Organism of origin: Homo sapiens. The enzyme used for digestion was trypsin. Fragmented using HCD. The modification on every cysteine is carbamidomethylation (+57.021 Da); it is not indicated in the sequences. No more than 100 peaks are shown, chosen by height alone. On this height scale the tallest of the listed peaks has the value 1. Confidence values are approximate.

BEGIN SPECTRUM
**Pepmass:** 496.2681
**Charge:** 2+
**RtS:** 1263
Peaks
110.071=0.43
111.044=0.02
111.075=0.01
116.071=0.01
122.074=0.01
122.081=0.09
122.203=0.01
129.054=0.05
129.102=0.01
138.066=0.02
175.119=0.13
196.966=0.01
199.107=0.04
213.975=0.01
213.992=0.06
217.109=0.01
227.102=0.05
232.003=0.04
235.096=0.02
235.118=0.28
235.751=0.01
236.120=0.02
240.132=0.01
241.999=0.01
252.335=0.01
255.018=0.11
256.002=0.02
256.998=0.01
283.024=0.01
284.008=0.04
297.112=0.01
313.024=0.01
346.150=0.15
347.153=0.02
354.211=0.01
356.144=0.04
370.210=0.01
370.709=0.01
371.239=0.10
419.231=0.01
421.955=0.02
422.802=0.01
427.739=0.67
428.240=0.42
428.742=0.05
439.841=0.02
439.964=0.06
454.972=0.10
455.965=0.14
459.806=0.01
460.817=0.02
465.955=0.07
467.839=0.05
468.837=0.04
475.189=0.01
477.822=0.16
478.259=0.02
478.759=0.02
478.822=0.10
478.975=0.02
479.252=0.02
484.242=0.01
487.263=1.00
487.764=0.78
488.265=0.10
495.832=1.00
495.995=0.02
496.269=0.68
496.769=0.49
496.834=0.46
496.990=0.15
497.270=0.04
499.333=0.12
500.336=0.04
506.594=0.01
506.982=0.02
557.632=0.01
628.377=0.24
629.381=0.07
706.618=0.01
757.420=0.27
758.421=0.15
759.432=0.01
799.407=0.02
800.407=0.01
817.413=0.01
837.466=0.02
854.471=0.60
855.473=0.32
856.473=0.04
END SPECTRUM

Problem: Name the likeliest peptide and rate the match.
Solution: HPEEKPVR
Chance of being right: 99%

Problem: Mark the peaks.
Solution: 175.119 = y1+ | 371.239 = y3+ | 499.333 = y4+ | 628.377 = y5+ | 757.420 = y6+ | 854.471 = y7+ | 427.739 = y7++ | 235.118 = b2+ | 817.413 = b7+ | 354.211 = y3-NH3+ | 370.210 = y6-H2O++ | 419.231 = y7-NH3++ | 217.109 = b2-H2O+ | 346.150 = b3-H2O+ | 475.189 = b4-H2O+ | 799.407 = b7-H2O+ | 487.263 = prec-H2O++ | 496.269 = prec++ | 199.107 = internal PE-CO | 227.102 = internal PE | 356.144 = internal PEE | 484.242 = internal PEEK | 110.071 = imm H | 111.075 = imm H M+1 | 236.120 = b2+ M+1 | 347.153 = b3-H2O+ M+1 | 370.709 = y6-H2O++ M+1 | 428.240 = y7++ M+1 | 428.742 = y7++ M+2 | 487.764 = prec-H2O++ M+1 | 488.265 = prec-H2O++ M+2 | 496.769 = prec++ M+1 | 497.270 = prec++ M+2 | 500.336 = y4+ M+1 | 629.381 = y5+ M+1 | 758.421 = y6+ M+1 | 800.407 = b7-H2O+ M+1 | 855.473 = y7+ M+1 | 856.473 = y7+ M+2

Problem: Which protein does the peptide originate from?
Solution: Chondroitin sulfate N-acetylgalactosaminyltransferase 1 (CSGALNACT1, Q8TDX6), residues 166 to 173; number of other genes with the same peptide: 1.

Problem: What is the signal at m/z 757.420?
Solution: The signal at m/z 757.420 corresponds to y6+, namely the last 6 residues (EEKPVR), charge 1+.

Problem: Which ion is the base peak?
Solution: Ion: prec-H2O++. m/z: 487.263. Corresponds to the whole peptide after loss of water.

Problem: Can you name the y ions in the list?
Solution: y1, y3, y4, y5, y6 and y7.